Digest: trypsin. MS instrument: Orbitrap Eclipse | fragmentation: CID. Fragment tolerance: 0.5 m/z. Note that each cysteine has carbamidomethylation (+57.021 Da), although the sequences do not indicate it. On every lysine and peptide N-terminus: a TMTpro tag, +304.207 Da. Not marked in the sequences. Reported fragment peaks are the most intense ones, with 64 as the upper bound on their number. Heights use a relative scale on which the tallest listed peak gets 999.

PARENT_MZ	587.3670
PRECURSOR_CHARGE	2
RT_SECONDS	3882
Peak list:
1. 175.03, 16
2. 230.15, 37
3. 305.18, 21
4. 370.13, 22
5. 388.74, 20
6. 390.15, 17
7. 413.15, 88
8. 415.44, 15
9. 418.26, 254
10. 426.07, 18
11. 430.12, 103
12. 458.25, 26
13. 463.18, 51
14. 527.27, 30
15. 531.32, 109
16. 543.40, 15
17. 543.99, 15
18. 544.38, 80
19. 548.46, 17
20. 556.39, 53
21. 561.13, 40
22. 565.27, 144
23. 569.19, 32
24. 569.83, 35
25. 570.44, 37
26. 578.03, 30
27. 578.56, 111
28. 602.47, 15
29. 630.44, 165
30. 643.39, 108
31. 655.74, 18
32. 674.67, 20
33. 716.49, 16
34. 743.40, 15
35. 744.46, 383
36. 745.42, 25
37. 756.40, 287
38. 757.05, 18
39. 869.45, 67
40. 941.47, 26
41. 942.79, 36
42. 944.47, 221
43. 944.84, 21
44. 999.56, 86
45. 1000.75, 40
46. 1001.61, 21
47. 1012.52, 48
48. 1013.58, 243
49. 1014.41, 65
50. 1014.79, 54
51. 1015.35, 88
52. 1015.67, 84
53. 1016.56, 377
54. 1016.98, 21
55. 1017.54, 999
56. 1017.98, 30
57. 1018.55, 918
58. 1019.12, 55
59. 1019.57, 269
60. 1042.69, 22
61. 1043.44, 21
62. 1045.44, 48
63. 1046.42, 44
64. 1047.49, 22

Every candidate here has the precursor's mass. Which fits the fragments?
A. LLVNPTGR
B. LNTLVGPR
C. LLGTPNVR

Chosen: A (LLVNPTGR).

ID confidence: near certain
Ions assigned: y4-NH3 413.15, b1 418.26, y4 430.12, y5-NH3 527.27, b2 531.32, y5 544.38, p-H2O^2 578.56, a3 602.47, b3 630.44, y6 643.39, b4 744.46, b4 isotope 745.42, y7 756.40, b7 999.56, b7 isotope 1000.75